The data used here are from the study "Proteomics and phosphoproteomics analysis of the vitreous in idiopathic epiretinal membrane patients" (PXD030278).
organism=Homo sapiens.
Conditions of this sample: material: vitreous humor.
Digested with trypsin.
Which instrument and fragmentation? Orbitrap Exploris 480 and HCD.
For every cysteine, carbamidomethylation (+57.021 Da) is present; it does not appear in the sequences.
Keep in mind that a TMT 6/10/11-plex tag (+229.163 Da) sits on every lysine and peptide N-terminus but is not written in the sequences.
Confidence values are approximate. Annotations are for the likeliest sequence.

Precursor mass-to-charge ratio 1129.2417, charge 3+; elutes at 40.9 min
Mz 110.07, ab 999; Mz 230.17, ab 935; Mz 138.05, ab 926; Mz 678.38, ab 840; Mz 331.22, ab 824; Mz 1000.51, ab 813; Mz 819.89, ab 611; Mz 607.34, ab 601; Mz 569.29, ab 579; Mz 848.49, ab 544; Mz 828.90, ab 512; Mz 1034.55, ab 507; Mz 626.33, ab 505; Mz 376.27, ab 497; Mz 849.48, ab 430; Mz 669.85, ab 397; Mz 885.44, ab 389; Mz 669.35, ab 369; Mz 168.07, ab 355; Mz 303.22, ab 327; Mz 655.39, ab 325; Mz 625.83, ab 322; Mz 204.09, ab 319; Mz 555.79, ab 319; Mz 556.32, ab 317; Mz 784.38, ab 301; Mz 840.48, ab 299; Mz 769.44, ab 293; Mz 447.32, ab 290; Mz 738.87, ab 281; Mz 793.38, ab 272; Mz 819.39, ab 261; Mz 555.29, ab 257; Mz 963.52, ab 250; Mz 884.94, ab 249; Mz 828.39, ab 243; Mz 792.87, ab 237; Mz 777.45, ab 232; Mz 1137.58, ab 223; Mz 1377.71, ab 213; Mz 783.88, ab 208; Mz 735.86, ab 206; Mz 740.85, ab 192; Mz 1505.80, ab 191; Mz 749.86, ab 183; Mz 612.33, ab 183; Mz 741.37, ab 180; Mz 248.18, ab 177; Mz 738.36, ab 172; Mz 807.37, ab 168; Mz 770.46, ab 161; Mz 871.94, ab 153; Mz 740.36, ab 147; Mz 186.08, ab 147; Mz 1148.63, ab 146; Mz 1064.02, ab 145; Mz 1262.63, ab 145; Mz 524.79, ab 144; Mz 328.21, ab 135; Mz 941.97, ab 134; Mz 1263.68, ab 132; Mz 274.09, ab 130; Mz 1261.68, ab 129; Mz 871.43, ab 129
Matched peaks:
- 376.27: y1
- 447.32: y2
- 607.34: y3
- 678.38: y4
- 777.45: y5
- 848.49: y6
- 963.52: y7
- 1034.55: y8
- 1261.68: y10
- 331.22: b1
- 556.32: b4
- 655.39: b5
- 769.44: b6
- 840.48: b7
- 1000.51: b8
- 1137.58: b9
- 569.29: b9++
- 625.83: b10++
- 669.35: b11++
- 792.87: b13++
- 828.39: b14++
- 884.94: b15++
- 740.36: b12-H2O++
- 740.85: b12-NH3++
- 783.88: b13-H2O++
- 784.38: b13-NH3++
- 819.39: b14-H2O++
- 819.89: b14-NH3++
- 303.22: a1
- 110.07: immonium H
- 230.17: whole tag
- 669.85: b11++ isotope
- 793.38: b13++ isotope
- 885.44: b15++ isotope
First choice: TPGAVNACHLSCSALLQDNIADAVACAK
Confidence: 99%
Mods: only the fixed ones | Chemical formula: C136[13C]8H239N39[15N]2O46S3 | Calculated mass: 3384.6994 Da | Matched intensity: 66% | Bonds covered: 21 of 27 | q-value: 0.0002 | Protein match: Lysozyme C (LYZ, P61626) | Location: 88-115 | Taxon: Homo sapiens | Neutral mass: 3384.703 Da | Residues whose order the peaks leave open: P2-A4, C12-S13, L16-D18, N19-I20